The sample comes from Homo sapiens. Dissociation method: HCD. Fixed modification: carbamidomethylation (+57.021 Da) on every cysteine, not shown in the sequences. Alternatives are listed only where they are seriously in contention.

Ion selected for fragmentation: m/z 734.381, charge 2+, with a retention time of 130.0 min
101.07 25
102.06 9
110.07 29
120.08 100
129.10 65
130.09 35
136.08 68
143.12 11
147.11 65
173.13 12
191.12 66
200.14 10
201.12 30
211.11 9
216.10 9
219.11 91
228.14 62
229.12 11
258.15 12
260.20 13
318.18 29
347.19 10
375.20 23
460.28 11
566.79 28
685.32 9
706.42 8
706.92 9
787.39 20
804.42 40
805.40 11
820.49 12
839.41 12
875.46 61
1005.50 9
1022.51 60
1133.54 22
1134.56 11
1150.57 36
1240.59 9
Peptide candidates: {"AFVQFASQEIAEK": "65%", "AFVQFASQELAEK": "35%"}
Peak identities, taking the likeliest candidate:
120.08 imm(F)
219.11 b2
191.12 a2
129.10 y1-H2O
147.11 y1
228.14 internal VQ
875.46 y8
1022.51 y9
804.42 y7
1150.57 y10
130.09 y1-NH3
318.18 b3
566.79 y10-H2O++
101.07 imm(Q)
375.20 internal FVQ
1133.54 y10-NH3
787.39 y7-NH3
258.15 y2-H2O
460.28 y4
347.19 y3
200.14 internal VQ-CO
216.10 internal SQ
102.06 imm(E)
1005.50 y9-NH3